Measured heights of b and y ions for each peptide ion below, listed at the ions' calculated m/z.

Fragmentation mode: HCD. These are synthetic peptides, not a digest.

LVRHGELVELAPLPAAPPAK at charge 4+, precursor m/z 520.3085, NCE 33
```text
1) 1217.700 ... 4 b11
2) 1146.663 ... 1 b10
3) 1033.579 ... 7 b9
4) 904.536 ... 3 b8
5) 861.519 ... 2 y9
6) 805.468 ... 3 b7
7) 764.466 ... 2 y8
8) 714.422 ... 2 b13²⁺
9) 692.384 ... 3 b6
10) 657.880 ... 3 b12²⁺
11) 651.382 ... 60 y7
12) 609.354 ... 49 b11²⁺
13) 573.835 ... 68 b10²⁺
14) 563.341 ... 1 b5
15) 556.326 ... 1 b16³⁺
16) 554.330 ... 13 y6
17) 517.293 ... 100 b9²⁺
18) 506.320 ... 1 b4
19) 483.293 ... 13 y5
20) 452.772 ... 17 b8²⁺
21) 438.922 ... 1 b12³⁺
22) 431.263 ... 1 y9²⁺
23) 412.255 ... 49 y4
24) 406.572 ... 1 b11³⁺
25) 403.238 ... 14 b7²⁺
26) 382.737 ... 1 y8²⁺
27) 369.261 ... 1 b3
28) 346.696 ... 3 b6²⁺
29) 345.198 ... 1 b9³⁺
30) 326.195 ... 58 y7²⁺
31) 315.203 ... 5 y3
32) 242.150 ... 1 y5²⁺
33) 218.150 ... 1 y2
34) 213.160 ... 1 b2
35) 206.631 ... 1 y4²⁺
36) 147.113 ... 4 y1
```

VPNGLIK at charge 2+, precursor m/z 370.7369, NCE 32
```text
1) 641.398 ... 86 y6
2) 594.361 ... 1 b6
3) 544.345 ... 54 y5
4) 481.277 ... 2 b5
5) 430.302 ... 26 y4
6) 373.281 ... 4 y3
7) 368.193 ... 2 b4
8) 321.203 ... 100 y6²⁺
9) 311.171 ... 1 b3
10) 260.197 ... 21 y2
11) 197.128 ... 5 b2
12) 147.113 ... 35 y1
```

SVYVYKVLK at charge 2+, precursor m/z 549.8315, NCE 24
```text
1) 952.550 ... 9 b8
2) 912.555 ... 87 y7
3) 839.466 ... 5 b7
4) 749.492 ... 30 y6
5) 650.424 ... 28 y5
6) 612.303 ... 2 b5
7) 506.315 ... 5 y8²⁺
8) 487.360 ... 4 y4
9) 456.781 ... 100 y7²⁺
10) 449.239 ... 7 b4
11) 359.265 ... 3 y3
12) 350.171 ... 18 b3
13) 260.197 ... 3 y2
14) 187.108 ... 32 b2
15) 147.113 ... 8 y1
```

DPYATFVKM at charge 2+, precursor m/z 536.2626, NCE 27
```text
1) 859.438 ... 98 y7
2) 794.372 ... 38 b7
3) 696.375 ... 100 y6
4) 695.304 ... 24 b6
5) 625.338 ... 88 y5
6) 548.235 ... 21 b5
7) 524.290 ... 27 y4
8) 478.749 ... 60 y8²⁺
9) 447.187 ... 34 b4
10) 377.222 ... 22 y3
11) 376.150 ... 50 b3
12) 278.153 ... 87 y2
13) 213.087 ... 54 b2
14) 150.058 ... 31 y1
```

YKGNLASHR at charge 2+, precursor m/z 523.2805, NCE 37
```text
1) 882.490 ... 8 y8
2) 871.442 ... 5 b8
3) 754.395 ... 100 y7
4) 697.374 ... 13 y6
5) 583.331 ... 14 y5
6) 576.314 ... 4 b5
7) 470.247 ... 25 y4
8) 441.749 ... 23 y8²⁺
9) 399.210 ... 8 y3
10) 292.169 ... 8 y5²⁺
11) 292.166 ... 8 b2
12) 175.119 ... 35 y1
```

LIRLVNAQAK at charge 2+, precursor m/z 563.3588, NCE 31
```text
1) 979.605 ... 66 b9
2) 908.568 ... 100 b8
3) 899.542 ... 5 y8
4) 780.509 ... 58 b7
5) 743.441 ... 14 y7
6) 709.472 ... 35 b6
7) 630.357 ... 5 y6
8) 595.429 ... 28 b5
9) 531.289 ... 21 y5
10) 496.361 ... 4 b4
11) 490.306 ... 3 b9²⁺
12) 454.787 ... 14 b8²⁺
13) 417.246 ... 10 y4
14) 390.758 ... 25 b7²⁺
15) 383.277 ... 15 b3
16) 355.240 ... 10 b6²⁺
17) 346.208 ... 8 y3
18) 227.175 ... 8 b2
19) 218.150 ... 71 y2
20) 147.113 ... 58 y1
```

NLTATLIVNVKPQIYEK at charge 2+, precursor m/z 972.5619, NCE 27
```text
1) 1668.968 ... 3 b15
2) 1615.942 ... 14 y14
3) 1544.905 ... 21 y13
4) 1505.905 ... 8 b14
5) 1443.857 ... 25 y12
6) 1392.821 ... 2 b13
7) 1330.773 ... 69 y11
8) 1217.689 ... 95 y10
9) 1118.620 ... 59 y9
10) 1039.615 ... 17 b10
11) 1004.578 ... 22 y8
12) 940.546 ... 6 b9
13) 915.540 ... 3 y16²⁺
14) 905.509 ... 42 y7
15) 858.998 ... 29 y15²⁺
16) 826.503 ... 14 b8
17) 808.475 ... 20 y14²⁺
18) 777.414 ... 100 y6
19) 772.956 ... 11 y13²⁺
20) 727.435 ... 25 b7
21) 722.432 ... 5 y12²⁺
22) 665.890 ... 5 y11²⁺
23) 614.351 ... 27 b6
24) 609.348 ... 3 y10²⁺
25) 559.814 ... 2 y9²⁺
26) 552.303 ... 12 y4
27) 501.267 ... 23 b5
28) 439.219 ... 24 y3
29) 400.219 ... 9 b4
30) 329.182 ... 17 b3
31) 276.155 ... 11 y2
32) 228.134 ... 32 b2
33) 147.113 ... 7 y1
```

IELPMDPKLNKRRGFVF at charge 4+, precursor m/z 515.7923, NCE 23
```text
1) 852.972 ... 6 y14²⁺
2) 804.446 ... 2 y13²⁺
3) 738.925 ... 2 y12²⁺
4) 699.338 ... 9 b6
5) 681.412 ... 7 y11²⁺
6) 649.693 ... 27 y16³⁺
7) 640.358 ... 3 b11²⁺
8) 632.361 ... 4 b16³⁺
9) 625.346 ... 9 y5
10) 606.678 ... 100 y15³⁺
11) 568.984 ... 59 y14³⁺
12) 536.633 ... 2 y13³⁺
13) 455.275 ... 15 y7²⁺
14) 454.610 ... 78 y11³⁺
15) 356.218 ... 4 b3
16) 243.134 ... 27 b2
17) 166.086 ... 38 y1
```

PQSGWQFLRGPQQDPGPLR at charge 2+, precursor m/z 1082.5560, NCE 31
```text
1) 1625.782 ... 74 b14
2) 1510.755 ... 1 b13
3) 1157.585 ... 1 b10
4) 1100.564 ... 2 b9
5) 1064.548 ... 4 y10
6) 995.500 ... 1 b18²⁺
7) 970.000 ... 1 y17²⁺
8) 890.432 ... 1 b16²⁺
9) 831.378 ... 1 b7
10) 684.310 ... 1 b6
11) 654.357 ... 1 y6
12) 539.330 ... 100 y5
13) 226.119 ... 1 b2
14) 175.119 ... 3 y1
```

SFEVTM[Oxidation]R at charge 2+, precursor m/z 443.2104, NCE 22
```text
1) 798.381 ... 1 y6
2) 711.302 ... 1 b6
3) 651.313 ... 100 y5
4) 564.266 ... 1 b5
5) 522.270 ... 37 y4
6) 463.219 ... 2 b4
7) 423.202 ... 24 y3
8) 399.694 ... 9 y6²⁺
9) 364.150 ... 18 b3
10) 326.160 ... 2 y5²⁺
11) 322.154 ... 3 y2
12) 235.108 ... 43 b2
13) 175.119 ... 3 y1
```